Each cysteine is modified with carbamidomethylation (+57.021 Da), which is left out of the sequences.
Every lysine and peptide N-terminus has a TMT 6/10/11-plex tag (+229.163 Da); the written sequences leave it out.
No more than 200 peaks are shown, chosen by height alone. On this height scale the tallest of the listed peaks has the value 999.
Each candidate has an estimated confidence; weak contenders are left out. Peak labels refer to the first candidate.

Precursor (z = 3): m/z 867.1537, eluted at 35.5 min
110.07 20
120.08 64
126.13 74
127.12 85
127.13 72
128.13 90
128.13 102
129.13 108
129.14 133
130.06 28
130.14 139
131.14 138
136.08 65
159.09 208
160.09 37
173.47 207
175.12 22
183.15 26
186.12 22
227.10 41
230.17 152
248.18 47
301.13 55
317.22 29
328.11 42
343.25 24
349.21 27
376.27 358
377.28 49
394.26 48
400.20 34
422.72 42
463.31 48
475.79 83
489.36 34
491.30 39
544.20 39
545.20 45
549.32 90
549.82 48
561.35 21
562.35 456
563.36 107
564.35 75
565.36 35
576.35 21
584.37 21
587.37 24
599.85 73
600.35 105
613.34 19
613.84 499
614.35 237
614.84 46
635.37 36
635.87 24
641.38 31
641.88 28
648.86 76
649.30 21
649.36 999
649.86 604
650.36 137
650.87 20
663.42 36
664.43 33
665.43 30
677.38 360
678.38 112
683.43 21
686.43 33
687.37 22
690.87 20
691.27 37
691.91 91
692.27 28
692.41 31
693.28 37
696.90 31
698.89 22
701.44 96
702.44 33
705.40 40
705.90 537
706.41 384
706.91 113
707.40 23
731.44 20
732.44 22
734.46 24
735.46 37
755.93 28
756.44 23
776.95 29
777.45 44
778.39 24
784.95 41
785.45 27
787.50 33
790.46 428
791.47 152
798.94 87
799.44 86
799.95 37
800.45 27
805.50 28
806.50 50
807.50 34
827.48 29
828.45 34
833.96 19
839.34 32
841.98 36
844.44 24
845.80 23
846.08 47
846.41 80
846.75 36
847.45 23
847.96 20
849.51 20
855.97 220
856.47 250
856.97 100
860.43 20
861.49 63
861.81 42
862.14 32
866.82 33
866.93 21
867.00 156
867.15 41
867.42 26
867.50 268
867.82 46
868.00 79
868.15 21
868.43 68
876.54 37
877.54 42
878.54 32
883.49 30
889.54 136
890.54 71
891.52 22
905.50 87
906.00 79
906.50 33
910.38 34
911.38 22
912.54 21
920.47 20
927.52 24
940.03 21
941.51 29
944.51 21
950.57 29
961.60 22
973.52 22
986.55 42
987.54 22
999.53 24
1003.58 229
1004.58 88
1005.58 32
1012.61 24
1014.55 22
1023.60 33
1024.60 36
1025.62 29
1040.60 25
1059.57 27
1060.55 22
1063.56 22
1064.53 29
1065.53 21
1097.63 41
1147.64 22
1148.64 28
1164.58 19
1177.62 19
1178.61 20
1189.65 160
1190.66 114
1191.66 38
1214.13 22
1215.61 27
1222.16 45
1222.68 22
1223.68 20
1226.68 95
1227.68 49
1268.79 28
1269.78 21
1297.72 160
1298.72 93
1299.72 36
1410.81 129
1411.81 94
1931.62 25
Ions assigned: 376.27 is y1 +K; 562.35 is y2 +W; 677.38 is y3 +N(+0.98); 790.46 is y4 +I; 889.54 is y5 +V; 1003.58 is y6 +N; 1189.65 is y7 +W; 787.50 is b3 +KAE; 394.26 is b3^2; 950.57 is b4 +Y; 475.79 is b4^2; 1097.63 is b5 +F; 549.32 is b5^2; 1226.68 is b6 +E; 613.84 is b6^2; 1297.72 is b7 +A; 649.36 is b7^2; 1410.81 is b8 +I; 705.90 is b8^2; 798.94 is b9^2 +W; 855.97 is b10^2 +N; 905.50 is b11^2 +V; 986.55 is y6-NH3; 696.90 is b8-H2O^2; 847.45 is b10-NH3^2; 867.15 is parent^3; 301.13 is int(WN); 400.20 is int(WNV); 120.08 is immonium F; 136.08 is immonium Y; 159.09 is immonium W; 230.17 is tag ion; 126.13 is reporter ion; 127.12 is reporter ion; 127.13 is reporter ion; 128.13 is reporter ion; 128.13 is reporter ion; 129.13 is reporter ion; 129.14 is reporter ion; 130.14 is reporter ion; 131.14 is reporter ion; 160.09 is immonium W iso1; 377.28 is y1 iso1; 549.82 is b5^2 iso1; 563.36 is y2 iso1; 614.35 is b6^2 iso1; 614.84 is b6^2 iso2; 649.86 is b7^2 iso1; 650.36 is b7^2 iso2; 650.87 is b7^2 iso3; 678.38 is y3 iso1; 706.41 is b8^2 iso1; 706.91 is b8^2 iso2; 707.40 is b8^2 iso3; 791.47 is y4 iso1; 799.44 is b9^2 iso1; 799.95 is b9^2 iso2; 800.45 is b9^2 iso3; 856.47 is b10^2 iso1; 856.97 is b10^2 iso2; 890.54 is y5 iso1; 906.00 is b11^2 iso1; 906.50 is b11^2 iso2; 1004.58 is y6 iso1; 1005.58 is y6 iso2; 1190.66 is y7 iso1; 1191.66 is y7 iso2; 1227.68 is b6 iso1; 1298.72 is b7 iso1; 1299.72 is b7 iso2; 1411.81 is b8 iso1
ID: KAEYFEAIWNVIN(+0.98)WK, probability 99%
PTMs: deamidation on N13; Theoretical neutral mass: 2598.4455 Da; Mass error: -2.4 ppm; Protein: Superoxide dismutase (CTHT_0019550, G0S339); Neutral mass: 2598.439 Da; Residues whose order the peaks leave open: K1-E3

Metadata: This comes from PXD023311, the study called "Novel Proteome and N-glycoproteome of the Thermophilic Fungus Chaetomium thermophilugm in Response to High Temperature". This one is from Thermochaetoides thermophila. Conditions of this sample: strain: CGMCC 3.17990; material: mycelium; medium: CCM medium; time: 3 days growth; temperature: 30, 50 and 55 °C mixed in one TMT set; fraction: 2. Proteolytic enzyme: trypsin. Acquisition: HCD on Q Exactive Plus.